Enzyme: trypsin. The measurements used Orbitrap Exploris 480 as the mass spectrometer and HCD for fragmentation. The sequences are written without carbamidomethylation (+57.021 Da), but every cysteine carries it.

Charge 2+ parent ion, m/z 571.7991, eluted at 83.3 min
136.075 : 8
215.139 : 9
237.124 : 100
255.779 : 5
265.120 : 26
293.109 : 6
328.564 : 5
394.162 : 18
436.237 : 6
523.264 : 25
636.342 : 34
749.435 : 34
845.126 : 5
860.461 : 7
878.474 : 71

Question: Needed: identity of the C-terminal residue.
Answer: That is arginine (R).

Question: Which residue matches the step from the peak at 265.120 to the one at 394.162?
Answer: For a gap of 129.042, the match is glutamate (E), with residue mass 129.043.

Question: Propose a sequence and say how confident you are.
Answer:
  TYEILSNFR [confident, 99%]

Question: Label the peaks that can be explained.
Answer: 436.24 y(3); 523.26 y(4); 636.34 y(5); 749.44 y(6); 878.47 y(7); 265.12 b(2); 394.16 b(3); 860.46 y(7)-H2O; 237.12 a(2); 136.08 imm. Y

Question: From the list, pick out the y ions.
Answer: y3, y4, y5, y6 and y7.